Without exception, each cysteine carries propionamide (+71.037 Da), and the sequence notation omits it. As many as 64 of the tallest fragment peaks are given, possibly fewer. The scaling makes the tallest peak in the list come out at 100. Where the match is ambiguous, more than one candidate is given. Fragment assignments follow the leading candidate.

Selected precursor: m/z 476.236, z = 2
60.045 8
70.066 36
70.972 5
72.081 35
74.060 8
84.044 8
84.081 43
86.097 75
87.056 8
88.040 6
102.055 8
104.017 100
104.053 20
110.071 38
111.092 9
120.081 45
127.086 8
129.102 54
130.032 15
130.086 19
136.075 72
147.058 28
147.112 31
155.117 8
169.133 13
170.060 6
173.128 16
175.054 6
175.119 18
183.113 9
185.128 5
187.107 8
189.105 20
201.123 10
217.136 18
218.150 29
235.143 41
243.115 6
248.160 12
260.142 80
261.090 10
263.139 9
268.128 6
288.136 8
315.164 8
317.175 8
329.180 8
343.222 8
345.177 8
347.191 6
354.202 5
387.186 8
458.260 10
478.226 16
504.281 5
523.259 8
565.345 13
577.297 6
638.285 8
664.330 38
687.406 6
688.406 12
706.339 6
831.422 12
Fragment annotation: 147.11 is y1, 218.15 is y2, 347.19 is y3, 478.23 is y4, 577.30 is y5, 664.33 is y6, 288.14 is b2, 129.10 is y1-H2O, 130.09 is y1-NH3, 201.12 is y2-NH3, 329.18 is y3-H2O, 147.06 is a1, 260.14 is a2, 60.05 is immonium S, 72.08 is immonium V, 84.04 is immonium E-H2O, 84.08 is immonium K-NH3, 86.10 is immonium L/I, 102.06 is immonium E, 104.05 is immonium M
Candidate sequences:
  CLSVMEAK [0.99]
Modifications: only the fixed ones
Formula: C39H70N10O13S2
Monoisotopic mass: 950.4565 Da
Matched intensity: 44%
Backbone bonds with an ion: 6 of 7

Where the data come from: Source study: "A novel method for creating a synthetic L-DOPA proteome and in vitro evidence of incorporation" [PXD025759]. The material is from Homo sapiens. Conditions of this sample: strain: SH-SY5Y; material: cell lysate tryptic digest (pooled, untreated cells); treatment: none (unconverted control digest); dose: none. Proteins were subjected to digestion with trypsin. Measurements were performed with Q Exactive as the instrument.